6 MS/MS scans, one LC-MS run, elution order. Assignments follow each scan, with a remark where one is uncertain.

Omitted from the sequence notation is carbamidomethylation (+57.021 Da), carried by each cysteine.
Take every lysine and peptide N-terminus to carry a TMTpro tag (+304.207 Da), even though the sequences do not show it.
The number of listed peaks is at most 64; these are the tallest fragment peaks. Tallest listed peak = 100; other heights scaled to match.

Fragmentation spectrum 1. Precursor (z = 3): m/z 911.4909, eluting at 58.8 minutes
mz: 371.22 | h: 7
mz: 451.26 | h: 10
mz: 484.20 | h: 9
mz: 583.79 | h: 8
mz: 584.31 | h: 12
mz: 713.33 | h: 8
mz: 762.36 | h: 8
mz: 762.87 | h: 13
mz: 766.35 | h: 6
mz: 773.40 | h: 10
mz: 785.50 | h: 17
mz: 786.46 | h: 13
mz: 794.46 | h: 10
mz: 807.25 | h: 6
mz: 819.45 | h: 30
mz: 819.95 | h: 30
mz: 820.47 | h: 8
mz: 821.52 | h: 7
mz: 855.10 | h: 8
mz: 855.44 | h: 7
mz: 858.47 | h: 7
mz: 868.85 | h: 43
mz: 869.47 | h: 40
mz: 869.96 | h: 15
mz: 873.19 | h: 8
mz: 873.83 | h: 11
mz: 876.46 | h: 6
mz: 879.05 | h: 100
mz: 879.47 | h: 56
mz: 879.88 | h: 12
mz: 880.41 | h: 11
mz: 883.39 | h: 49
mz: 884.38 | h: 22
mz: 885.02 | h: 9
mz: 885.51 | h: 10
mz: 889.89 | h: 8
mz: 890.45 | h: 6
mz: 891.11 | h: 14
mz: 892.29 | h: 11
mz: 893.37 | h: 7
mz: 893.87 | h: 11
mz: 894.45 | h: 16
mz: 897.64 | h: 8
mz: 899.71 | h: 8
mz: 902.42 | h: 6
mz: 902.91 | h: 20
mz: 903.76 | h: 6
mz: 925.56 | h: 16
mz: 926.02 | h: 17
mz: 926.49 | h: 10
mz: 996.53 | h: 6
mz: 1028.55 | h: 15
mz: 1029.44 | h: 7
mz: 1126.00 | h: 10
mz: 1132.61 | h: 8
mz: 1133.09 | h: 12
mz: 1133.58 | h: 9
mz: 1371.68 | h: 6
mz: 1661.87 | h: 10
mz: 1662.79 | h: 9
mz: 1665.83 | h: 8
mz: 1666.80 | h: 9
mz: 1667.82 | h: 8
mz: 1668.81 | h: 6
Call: KSNLDEEVNVIPPHT[+79.9663]PVR (0.95)
Calculated monoisotopic mass: 2731.4555 Da | Taxon: Homo sapiens | Order not fixed by the main ion series: K1-D5, P12-T15, P16-R18
Ions assigned:
mz,ion
879.05,precursor-H3PO4(3+)
883.39,y7
868.85,b10(2+)
819.45,b9(2+)
884.38,y7 isotope
785.50,y7-H3PO4
926.02,b11(2+)
762.87,b8(2+)
584.31,b5(2+)
1133.09,b15-H3PO4(2+)
713.33,b7(2+)
371.22,y3
996.53,y8

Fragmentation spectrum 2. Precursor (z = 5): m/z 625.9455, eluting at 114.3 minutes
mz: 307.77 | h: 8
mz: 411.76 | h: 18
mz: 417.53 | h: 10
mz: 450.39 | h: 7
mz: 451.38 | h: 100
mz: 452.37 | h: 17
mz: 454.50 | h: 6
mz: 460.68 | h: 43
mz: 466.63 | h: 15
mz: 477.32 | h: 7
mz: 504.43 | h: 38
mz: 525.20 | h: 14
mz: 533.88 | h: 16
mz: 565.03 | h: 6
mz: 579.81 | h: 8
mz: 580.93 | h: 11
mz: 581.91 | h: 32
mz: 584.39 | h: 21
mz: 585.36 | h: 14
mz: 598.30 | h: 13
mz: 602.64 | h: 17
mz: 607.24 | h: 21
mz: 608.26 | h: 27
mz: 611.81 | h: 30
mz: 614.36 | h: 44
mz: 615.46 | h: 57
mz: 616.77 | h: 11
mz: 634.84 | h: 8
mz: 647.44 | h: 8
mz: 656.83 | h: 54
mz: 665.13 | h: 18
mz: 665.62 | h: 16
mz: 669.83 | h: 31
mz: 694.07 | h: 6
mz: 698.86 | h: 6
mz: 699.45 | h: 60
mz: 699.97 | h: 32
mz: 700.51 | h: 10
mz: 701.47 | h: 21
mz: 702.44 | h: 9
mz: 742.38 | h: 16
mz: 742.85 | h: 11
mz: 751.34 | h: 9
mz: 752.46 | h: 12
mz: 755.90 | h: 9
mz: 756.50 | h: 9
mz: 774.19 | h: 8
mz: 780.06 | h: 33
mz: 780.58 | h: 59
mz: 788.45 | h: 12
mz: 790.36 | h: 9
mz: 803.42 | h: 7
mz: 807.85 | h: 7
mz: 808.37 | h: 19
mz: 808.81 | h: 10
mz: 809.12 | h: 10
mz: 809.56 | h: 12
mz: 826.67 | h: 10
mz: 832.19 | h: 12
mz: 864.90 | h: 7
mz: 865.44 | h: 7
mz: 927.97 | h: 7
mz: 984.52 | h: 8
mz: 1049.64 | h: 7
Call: SKELTTEIDNN[+0.9840]IEQISSYK (0.60); alternatively SKELTTEIDN[+0.9840]NIEQISSYK (0.35)
Too few site-determining ions to place the modification firmly.
Taxon: Homo sapiens
Ions assigned (first sequence):
mz,ion
451.38,y1
699.45,b7(2+)
614.36,y2
584.39,b5(2+)
701.47,y3
808.37,y11(2+)
452.37,y1 isotope
533.88,b4(2+)
788.45,y4
702.44,y3 isotope
751.34,y10(2+)
755.90,b8(2+)
984.52,b12(2+)
634.84,b6(2+)
307.77,y2(2+)
927.97,b11(2+)
477.32,b3(2+)
864.90,y12(2+)
694.07,y9(2+)

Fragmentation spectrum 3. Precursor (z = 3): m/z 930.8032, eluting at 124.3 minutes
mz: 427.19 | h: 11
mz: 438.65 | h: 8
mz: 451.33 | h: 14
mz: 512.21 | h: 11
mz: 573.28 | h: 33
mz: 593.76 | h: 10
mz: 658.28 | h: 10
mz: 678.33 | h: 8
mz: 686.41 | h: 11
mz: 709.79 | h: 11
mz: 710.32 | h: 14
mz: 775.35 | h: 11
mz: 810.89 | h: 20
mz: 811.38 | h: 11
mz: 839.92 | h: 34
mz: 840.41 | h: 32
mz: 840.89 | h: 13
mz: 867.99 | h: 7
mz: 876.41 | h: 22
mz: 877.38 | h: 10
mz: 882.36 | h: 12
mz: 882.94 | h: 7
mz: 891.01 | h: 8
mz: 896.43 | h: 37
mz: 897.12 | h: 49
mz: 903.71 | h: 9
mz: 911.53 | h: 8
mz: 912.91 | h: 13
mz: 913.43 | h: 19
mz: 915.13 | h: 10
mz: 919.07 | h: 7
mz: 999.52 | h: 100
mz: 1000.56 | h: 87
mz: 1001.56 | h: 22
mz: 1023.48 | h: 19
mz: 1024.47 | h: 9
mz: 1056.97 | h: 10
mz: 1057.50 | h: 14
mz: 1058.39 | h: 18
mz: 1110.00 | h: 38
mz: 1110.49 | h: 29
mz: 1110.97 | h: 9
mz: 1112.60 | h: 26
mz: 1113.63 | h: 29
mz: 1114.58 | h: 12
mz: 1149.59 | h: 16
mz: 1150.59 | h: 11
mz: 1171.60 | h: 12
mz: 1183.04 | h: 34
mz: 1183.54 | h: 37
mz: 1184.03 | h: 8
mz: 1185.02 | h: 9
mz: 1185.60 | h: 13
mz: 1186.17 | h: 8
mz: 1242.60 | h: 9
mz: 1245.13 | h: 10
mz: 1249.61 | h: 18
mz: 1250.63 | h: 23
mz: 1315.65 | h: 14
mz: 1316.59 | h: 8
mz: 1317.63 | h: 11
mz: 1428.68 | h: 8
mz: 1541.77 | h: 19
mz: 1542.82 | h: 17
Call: EQ[+0.9840]QNAFYEILHLPNLNEEQR (0.50); alternatively EQQN[+0.9840]AFYEILHLPNLNEEQR (0.30); alternatively EQQ[+0.9840]NAFYEILHLPNLNEEQR (0.15)
Too few site-determining ions to place the modification firmly.
Taxon: Staphylococcus aureus
Ions assigned (first sequence):
mz,ion
999.52,y8
896.43,b12(2+)
839.92,b11(2+)
1112.60,y9
876.41,b5
1541.77,b10
1023.48,b6
1249.61,y10
1542.82,b10 isotope
1315.65,b8
658.28,y5-NH3 or b8(2+)
877.38,b5 isotope
1024.47,b6 isotope
1428.68,b9
1316.59,b8 isotope

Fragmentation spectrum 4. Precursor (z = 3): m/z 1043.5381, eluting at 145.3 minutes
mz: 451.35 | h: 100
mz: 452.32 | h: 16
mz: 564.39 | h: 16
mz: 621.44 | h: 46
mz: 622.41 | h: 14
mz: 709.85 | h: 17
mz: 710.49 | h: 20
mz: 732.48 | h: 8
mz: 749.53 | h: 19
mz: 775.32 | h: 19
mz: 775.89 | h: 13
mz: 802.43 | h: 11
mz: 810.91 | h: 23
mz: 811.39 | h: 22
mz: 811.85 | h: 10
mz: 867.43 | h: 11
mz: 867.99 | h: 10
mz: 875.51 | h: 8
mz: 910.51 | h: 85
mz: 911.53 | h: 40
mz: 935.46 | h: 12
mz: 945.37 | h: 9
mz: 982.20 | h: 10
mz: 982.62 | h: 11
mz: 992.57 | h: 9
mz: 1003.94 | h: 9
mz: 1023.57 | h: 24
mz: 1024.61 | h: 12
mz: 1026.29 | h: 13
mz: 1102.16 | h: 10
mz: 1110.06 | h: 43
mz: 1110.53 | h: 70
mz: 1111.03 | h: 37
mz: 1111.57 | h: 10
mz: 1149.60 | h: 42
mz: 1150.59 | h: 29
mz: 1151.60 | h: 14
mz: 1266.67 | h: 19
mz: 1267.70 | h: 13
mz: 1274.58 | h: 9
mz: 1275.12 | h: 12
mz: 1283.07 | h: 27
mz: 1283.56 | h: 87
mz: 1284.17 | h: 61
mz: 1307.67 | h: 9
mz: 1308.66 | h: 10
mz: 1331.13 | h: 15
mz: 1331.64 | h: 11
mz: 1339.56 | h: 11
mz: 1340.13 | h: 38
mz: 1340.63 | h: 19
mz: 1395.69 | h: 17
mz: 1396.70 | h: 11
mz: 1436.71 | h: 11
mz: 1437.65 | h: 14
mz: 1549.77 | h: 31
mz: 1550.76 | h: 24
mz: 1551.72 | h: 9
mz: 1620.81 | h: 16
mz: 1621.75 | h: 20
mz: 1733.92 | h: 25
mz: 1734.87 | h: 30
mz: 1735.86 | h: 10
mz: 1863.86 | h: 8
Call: WNTDNTLGTEIAIEDQICQ[+0.9840]GLK (0.95)
Calculated monoisotopic mass: 3127.5993 Da | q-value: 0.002 | Taxon: Homo sapiens | Order not fixed by the main ion series: W1-N5, T6-L7, G8-T9, D15-Q16, C18-Q19
Ions assigned:
mz,ion
451.35,y1
1283.56,b20(2+)
910.51,y5
1110.53,b17(2+)
621.44,y3
1149.60,b7
1340.13,b21(2+)
1549.77,b11
1734.87,b13 isotope
1150.59,b7 isotope
1733.92,b13
1023.57,y6
1550.76,b11 isotope
810.91,b12(2+)
1621.75,b12 isotope
1266.67,y8
775.32,b11(2+)
1395.69,y9
452.32,y1 isotope
1620.81,b12
564.39,y2
622.41,y3 isotope
1267.70,y8 isotope
935.46,b5
1024.61,y6 isotope
1436.71,b10
1396.70,y9 isotope
867.43,b13(2+)
1307.67,b9
732.48,y4-H2O

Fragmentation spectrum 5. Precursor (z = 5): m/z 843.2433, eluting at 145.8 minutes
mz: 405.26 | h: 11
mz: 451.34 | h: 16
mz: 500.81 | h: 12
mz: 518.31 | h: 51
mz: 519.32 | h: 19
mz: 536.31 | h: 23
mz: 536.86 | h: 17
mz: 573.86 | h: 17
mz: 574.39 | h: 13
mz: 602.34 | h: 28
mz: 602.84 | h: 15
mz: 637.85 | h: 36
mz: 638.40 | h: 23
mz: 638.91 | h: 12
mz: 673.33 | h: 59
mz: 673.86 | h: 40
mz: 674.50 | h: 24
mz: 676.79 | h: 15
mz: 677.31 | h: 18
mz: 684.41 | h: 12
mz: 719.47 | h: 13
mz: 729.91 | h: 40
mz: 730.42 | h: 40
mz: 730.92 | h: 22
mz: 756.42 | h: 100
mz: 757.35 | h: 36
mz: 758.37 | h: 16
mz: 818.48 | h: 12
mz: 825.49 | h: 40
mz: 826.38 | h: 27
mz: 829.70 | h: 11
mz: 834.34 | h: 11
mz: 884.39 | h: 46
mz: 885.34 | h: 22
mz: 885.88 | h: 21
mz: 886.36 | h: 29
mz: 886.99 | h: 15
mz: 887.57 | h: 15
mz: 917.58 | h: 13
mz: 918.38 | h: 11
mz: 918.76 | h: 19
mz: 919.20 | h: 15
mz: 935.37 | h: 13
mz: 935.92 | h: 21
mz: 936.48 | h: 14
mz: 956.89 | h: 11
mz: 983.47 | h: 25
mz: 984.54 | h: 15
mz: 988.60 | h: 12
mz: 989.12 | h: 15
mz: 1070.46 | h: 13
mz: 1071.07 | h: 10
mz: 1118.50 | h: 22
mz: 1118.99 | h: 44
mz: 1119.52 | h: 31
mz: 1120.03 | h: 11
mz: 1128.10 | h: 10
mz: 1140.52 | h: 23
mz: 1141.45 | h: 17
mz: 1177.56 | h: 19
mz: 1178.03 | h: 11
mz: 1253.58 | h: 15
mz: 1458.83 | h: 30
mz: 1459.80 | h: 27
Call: VSVEVVTAGGAALPPPLLPPGDSEIEEGEIVQPEEEPR as its M+1 isotope (0.90)
Calculated monoisotopic mass: 4210.1858 Da | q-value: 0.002 | Taxon: Homo sapiens | Order not fixed by the main ion series: V1-E4, T7-A11, P14-L18, P20-I30, P33-R38
Ions assigned:
mz,ion
756.42,y6
673.33,b12(2+)
884.39,y7
1118.99,y20(2+)
729.91,b13(2+)
637.85,b11(2+)
757.35,y6 isotope
1458.83,b13
1459.80,b13 isotope
983.47,y8
885.34,y7 isotope
984.54,y8 isotope
719.47,b4
1070.46,y19(2+)
917.58,b6
818.48,b5

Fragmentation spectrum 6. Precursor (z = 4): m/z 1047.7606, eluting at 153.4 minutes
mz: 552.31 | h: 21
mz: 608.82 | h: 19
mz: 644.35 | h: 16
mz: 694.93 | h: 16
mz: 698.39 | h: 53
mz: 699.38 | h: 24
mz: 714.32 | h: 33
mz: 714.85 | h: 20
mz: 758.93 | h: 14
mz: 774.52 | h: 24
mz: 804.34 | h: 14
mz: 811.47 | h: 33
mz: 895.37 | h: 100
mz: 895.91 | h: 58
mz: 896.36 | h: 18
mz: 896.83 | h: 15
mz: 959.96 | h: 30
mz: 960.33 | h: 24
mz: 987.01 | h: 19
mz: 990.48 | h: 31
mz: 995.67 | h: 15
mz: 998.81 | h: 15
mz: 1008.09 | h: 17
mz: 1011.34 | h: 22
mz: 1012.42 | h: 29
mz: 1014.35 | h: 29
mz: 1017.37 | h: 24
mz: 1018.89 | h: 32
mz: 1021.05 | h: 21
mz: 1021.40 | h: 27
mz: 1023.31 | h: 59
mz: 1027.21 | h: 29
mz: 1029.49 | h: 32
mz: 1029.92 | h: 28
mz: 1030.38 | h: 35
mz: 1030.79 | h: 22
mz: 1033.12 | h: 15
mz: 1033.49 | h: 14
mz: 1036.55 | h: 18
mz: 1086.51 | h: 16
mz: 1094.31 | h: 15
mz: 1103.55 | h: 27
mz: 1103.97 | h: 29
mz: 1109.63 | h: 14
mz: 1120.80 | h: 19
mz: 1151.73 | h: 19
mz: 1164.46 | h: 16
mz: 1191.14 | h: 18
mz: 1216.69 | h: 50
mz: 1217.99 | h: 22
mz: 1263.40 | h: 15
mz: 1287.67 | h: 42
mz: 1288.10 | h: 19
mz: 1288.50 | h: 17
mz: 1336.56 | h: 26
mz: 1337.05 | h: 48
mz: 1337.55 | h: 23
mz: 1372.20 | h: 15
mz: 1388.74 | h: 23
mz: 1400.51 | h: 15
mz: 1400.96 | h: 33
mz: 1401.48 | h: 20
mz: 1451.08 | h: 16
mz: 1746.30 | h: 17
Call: LQDISELLATGAGLSES[+79.9663]EAEPDGDHNITELPQAVAGR (0.45); alternatively LQDISELLATGAGLS[+79.9663]ESEAEPDGDHNITELPQAVAGR (0.40)
Too few site-determining ions to place the modification firmly.
Taxon: Homo sapiens
Ions assigned (first sequence):
mz,ion
895.37,y17(2+)
1023.31,precursor-H3PO4(4+)
698.39,y7
1216.69,b8
1337.05,y25(2+)
1287.67,b9
1400.96,y27(2+)
811.47,y8
1029.49,y30(3+)
990.48,b6
959.96,y18(2+)
1103.55,b7
699.38,y7 isotope
774.52,b4
1388.74,b10
1191.14,b20-H2O(2+)
1746.30,b30(2+)
1451.08,y28(2+)
644.35,b3-NH3 or b9(2+)
1086.51,b19-H3PO4(2+) or b7-NH3
1372.20,y26(2+)
995.67,y19(2+)

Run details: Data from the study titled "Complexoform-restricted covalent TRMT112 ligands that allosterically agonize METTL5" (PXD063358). Species of origin: Homo sapiens. Experimental condition: strain: Ramos; material: cells; extract: streptavidin enrichment of probe-labelled proteins (protein-directed ABPP); method: TMT multiplex, MS3, Orbitrap; multiplexed conditions: DMSO or competitors FWG-1A, FWG-1B, FWG-2A, FWG-2B (50 µM, 3 h) followed by alkyne probes FWG-3A, FWG-3B, FWG-4A, FWG-4B (10 µM, 1 h); fraction: 06. The protein sample was treated with trypsin for digestion. Precursors were fragmented using CID. Fragment tolerance: 0.5 m/z.